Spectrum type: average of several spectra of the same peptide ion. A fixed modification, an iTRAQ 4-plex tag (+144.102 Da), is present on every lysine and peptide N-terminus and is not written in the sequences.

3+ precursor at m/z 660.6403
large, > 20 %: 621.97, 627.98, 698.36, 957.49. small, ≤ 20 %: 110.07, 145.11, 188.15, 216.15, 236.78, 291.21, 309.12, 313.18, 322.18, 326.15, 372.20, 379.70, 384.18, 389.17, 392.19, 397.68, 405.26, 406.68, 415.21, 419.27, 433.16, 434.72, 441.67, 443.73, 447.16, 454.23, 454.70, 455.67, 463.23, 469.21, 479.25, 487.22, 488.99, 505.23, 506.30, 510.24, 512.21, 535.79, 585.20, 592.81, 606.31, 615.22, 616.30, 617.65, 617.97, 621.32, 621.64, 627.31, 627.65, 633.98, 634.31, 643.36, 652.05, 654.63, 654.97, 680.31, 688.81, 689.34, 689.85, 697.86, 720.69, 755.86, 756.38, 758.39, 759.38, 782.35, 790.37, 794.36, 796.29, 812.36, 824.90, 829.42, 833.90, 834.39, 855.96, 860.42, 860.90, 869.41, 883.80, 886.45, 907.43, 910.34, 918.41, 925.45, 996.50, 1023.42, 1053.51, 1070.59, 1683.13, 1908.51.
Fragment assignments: imm H (110.07), intact tag (145.11), a1 (188.15), b1 (216.15), y1 (291.21), y4-H2O 2+ (313.18), y4 2+ (322.18), internal PNN (326.15), b3-H3PO4 (372.20), y5 2+ (379.70), y6 2+ (415.21), y2 (419.27), y7-H2O 2+ (434.72), y7 2+ (443.73), y8 2+ (479.25), b4-H3PO4 (487.22), y3 (506.30), y9 2+ (535.79), b4 (585.20), y10 2+ (592.81), precursor-H3PO4 3+ (627.98), y4 (643.36), precursor-H2O 3+ (654.63), precursor-NH3 3+ (654.97), b13-H3PO4 2+ (688.81), y12-NH3 2+ (689.85), y12 2+ (698.36), y13 2+ (755.86), y13 2+ 13C (756.38), y5 (758.39), y14-H3PO4 2+ (790.37), b6 (796.29), b7-H3PO4 (812.36), y6 (829.42), y15-H3PO4 2+ (833.90), y7-NH3 (869.41), y7 (886.45), b7 (910.34), b8-H3PO4 (925.45), y8 (957.49), b8 (1023.42), b10-H3PO4 (1053.51)
Peptide call: ASS(ph)DPNNLAGADHSQK - 75% or AS(ph)SDPNNLAGADHSQK - 20%
Localization is not certain.

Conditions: The biological material was derived from Plasmodium falciparum. Fragmentation by HCD.